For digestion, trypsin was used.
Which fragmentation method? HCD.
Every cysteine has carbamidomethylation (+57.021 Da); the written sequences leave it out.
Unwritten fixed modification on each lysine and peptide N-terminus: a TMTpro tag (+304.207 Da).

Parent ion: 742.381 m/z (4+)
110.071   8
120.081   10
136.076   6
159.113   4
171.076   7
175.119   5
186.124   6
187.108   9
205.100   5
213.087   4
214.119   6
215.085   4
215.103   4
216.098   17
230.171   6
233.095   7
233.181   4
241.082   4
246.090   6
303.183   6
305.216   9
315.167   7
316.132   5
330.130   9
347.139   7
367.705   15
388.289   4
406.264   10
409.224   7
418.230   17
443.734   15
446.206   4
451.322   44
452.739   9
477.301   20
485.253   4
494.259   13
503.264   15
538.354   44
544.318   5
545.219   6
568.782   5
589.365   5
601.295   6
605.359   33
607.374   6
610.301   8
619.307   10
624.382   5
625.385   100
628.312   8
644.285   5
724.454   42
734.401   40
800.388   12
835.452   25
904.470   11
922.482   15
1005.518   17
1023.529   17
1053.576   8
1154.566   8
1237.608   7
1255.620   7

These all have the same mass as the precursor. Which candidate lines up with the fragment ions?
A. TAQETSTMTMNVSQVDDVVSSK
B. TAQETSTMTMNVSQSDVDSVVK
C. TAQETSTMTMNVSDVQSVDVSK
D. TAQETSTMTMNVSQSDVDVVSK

Candidate A. Count the b and y ions that match: 14 for A, 10 for B, 11 for C and 11 for D.

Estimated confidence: firm, 99%
Fragment matches:
  159.11 int VS-CO
  186.12 int NV-CO
  187.11 int VS
  205.10 int TM-CO
  214.12 int NV
  215.09 int TM-H2O
  215.10 int VD
  216.10 int SQ
  233.10 int TM
  246.09 int MN
  305.22 tag ion
  315.17 int VSQ
  330.13 int VDD
  347.14 int TMN
  406.26 b1+
  446.21 int TMNV
  451.32 y1+
  477.30 b2+
  538.35 y2+
  605.36 b3+
  607.37 y3-H2O+
  625.39 y3+
  724.45 y4+
  734.40 b4+
  835.45 b5+
  904.47 b6-H2O+
  922.48 b6+
  1005.52 b7-H2O+
  1023.53 b7+
  1053.58 y7+
  1154.57 b8+
  1237.61 b9-H2O+
  1255.62 b9+